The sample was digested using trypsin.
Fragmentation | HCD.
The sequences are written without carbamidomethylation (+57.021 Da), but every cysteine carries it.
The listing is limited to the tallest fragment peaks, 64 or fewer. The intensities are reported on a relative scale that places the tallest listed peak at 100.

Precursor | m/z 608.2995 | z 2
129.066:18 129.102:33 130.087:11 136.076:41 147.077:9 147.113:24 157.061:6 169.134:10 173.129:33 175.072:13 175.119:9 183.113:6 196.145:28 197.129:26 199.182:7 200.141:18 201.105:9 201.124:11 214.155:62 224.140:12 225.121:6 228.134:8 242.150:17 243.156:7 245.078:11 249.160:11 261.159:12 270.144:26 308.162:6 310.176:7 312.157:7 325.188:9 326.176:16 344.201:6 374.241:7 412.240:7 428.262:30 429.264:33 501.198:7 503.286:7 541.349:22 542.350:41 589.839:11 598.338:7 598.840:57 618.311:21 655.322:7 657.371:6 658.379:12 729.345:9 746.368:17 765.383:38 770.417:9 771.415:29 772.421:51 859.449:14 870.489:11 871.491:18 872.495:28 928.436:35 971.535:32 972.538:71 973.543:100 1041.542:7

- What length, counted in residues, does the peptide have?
  Length: 10 residues.

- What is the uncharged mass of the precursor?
  1214.584 Da = 2 × (m/z − 1.00728).

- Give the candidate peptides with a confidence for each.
  SSLYFDENLK (99%)

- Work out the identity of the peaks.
  129.102,y1-H2O
130.087,y1-NH3
136.076,imm(Y)
147.077,a2
147.113,y1
157.061,b2-H2O
175.072,b2
270.144,b3-H2O
374.241,y3
503.286,y4
618.311,y5
765.383,y6
928.436,y7
1041.542,y8

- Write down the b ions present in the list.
  b2.